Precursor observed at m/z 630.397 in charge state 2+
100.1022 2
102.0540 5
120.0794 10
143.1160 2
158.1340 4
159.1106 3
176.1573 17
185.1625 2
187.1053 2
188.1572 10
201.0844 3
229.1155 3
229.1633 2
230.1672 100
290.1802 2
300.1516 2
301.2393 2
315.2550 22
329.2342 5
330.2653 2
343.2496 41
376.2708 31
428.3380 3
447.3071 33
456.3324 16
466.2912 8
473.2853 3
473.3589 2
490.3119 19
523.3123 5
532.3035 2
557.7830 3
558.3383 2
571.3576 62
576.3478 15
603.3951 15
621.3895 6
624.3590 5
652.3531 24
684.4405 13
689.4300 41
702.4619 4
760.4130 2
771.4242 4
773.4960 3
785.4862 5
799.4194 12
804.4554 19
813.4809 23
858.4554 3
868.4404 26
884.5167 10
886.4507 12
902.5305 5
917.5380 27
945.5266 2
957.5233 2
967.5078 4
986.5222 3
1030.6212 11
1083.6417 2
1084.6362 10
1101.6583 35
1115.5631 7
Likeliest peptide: (+229.16)-LLDLEAK(+229.16) (confident, 99%)
Mods: a TMT 6/10/11-plex tag on the N-terminus and a TMT 6/10/11-plex tag on K7
Chemical formula: C52[13C]8H104N10[15N]2O16
Explained intensity: 61%
Cleavages seen: 6 of 6
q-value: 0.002
Observed mass: 1258.779 Da
Order taken from the database: none
Annotation: 102.05: Imm-E; 201.08: int(EA); 229.12: int(LD); 230.17: intact tag; 315.26: a1; 343.25: b1; 376.27: y1; 428.34: a2; 447.31: y2; 456.33: b2; 558.34: y3-H2O; 571.36: b3; 576.35: y3; 621.39: precursor-H2O^2+; 684.44: b4; 689.43: y4; 785.49: a5; 804.46: y5; 813.48: b5; 884.52: b6; 917.54: y6

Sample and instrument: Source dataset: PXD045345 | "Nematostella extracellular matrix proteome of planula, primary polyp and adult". Sampled organism(s): Nematostella vectensis. The digestion used trypsin. Acquisition was done on Q Exactive.